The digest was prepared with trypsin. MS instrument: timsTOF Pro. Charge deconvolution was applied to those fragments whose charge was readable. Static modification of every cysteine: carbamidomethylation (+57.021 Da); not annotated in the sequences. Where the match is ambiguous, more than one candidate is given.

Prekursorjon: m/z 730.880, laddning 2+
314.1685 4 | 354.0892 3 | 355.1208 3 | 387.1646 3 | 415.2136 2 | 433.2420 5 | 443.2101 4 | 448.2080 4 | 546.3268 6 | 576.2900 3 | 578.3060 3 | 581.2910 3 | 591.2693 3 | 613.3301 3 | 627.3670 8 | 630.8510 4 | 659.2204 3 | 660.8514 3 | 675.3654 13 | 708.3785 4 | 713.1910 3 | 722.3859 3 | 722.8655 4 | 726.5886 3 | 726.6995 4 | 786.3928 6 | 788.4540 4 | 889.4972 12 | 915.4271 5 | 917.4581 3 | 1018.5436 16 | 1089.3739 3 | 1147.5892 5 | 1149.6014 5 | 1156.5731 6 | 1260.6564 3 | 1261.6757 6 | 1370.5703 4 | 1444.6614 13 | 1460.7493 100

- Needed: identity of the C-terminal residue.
  That is lysine (K).

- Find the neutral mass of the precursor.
  That works out to 1459.745 Da: (m/z − 1.00728) × 2.

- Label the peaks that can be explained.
  433.2420 is y4+, 546.3268 is y5+, 675.3654 is y6+, 889.4972 is y7+, 1018.5436 is y8+, 1147.5892 is y9+, 1260.6564 is y10+, 314.1685 is b3+, 443.2101 is b4+, 786.3928 is b6+, 915.4271 is b7+, 1156.5731 is b9+, 1460.7493 is precursor+

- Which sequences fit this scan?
  AELEEK(+86.04)ELQASK [90%]